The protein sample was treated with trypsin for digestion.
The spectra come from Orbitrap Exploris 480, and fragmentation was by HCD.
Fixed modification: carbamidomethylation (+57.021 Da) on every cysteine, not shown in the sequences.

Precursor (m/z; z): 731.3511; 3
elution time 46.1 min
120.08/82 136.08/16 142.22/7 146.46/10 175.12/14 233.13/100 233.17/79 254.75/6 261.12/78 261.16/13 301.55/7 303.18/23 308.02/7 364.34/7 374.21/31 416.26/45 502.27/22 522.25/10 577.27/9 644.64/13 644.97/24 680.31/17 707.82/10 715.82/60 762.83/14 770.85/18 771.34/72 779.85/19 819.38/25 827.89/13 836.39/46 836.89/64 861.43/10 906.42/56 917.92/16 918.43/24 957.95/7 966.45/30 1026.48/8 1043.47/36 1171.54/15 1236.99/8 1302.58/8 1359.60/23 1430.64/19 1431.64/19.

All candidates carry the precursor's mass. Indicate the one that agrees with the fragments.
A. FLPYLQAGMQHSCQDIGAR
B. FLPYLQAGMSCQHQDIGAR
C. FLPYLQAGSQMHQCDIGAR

A, which is FLPYLQAGMQHSCQDIGAR. b and y ions matched in the spectrum: 18 for A, 14 for B and 14 for C.

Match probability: 0.99
Peak assignments:
internal-PY-CO	233.13
imm(F)	120.08
a2+	233.17
internal-PY	261.12
y14-NH3++	771.34
y15++ 13C	836.89
y13++	715.82
y8+	906.42
y15++	836.39
y4+	416.26
y9+	1043.47
internal-LPY	374.21
y17++	966.45
y7+	819.38
y16++ 13C	918.43
y17+++ 13C	644.97
y3+	303.18
y12+	1359.60
internal-PYLQ	502.27
y14++	779.85
y13+	1430.64
y13+ 13C	1431.64
y14-H2O++	770.85
y12++	680.31
imm(Y)	136.08
y16++	917.92
y10+	1171.54
y1+	175.12
y17+++	644.64
y15-NH3++	827.89
b2+	261.16
y9++	522.25
y10-H2O++	577.27
y11+	1302.58
y17-NH3++	957.95